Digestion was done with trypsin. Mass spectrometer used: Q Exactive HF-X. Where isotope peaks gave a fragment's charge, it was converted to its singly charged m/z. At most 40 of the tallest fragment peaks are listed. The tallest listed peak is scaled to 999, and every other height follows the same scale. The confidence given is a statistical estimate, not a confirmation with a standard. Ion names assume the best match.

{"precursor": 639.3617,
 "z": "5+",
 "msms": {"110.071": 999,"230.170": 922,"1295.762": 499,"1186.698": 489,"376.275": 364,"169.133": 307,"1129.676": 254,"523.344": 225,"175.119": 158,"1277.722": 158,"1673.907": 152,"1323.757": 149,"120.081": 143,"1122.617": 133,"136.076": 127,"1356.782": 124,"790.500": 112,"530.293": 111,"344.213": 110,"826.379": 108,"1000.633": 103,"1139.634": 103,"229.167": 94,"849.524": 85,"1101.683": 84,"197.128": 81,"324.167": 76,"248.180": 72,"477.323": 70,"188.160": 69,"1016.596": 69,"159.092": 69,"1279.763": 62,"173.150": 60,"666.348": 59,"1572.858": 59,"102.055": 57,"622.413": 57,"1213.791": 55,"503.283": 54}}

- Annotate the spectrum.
  376.275 -> y1 +K[TMT6plex]; 523.344 -> y2 +F; 622.413 -> y3 +V; 790.500 -> y5 +PA; 1016.596 -> y7 +PE; 1356.782 -> y10 +PSR; 1572.858 -> y12 +SE; 1673.907 -> y13 +T; 344.213 -> b1 +[TMT6plex]-N; 530.293 -> b2 +W; 1000.633 -> b4 +LK[TMT6plex]; 1129.676 -> b5 +E; 1186.698 -> b6 +G; 1323.757 -> b7 +H; 1101.683 -> a5; 1295.762 -> a7; 169.133 -> int. PV-CO; 197.128 -> int. PV; 102.055 -> imm. E; 110.071 -> imm. H; 120.081 -> imm. F; 159.092 -> imm. W; 230.170 -> tag ion

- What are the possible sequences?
  [TMT6plex]-NWLK[TMT6plex]EGHPVTSEPSRPEPAVFK[TMT6plex] - 99%

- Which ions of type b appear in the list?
  b1, b2, b4, b5, b6 and b7.

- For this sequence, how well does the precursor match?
  Calculated m/z 639.3613 implies an error of +0.7 ppm.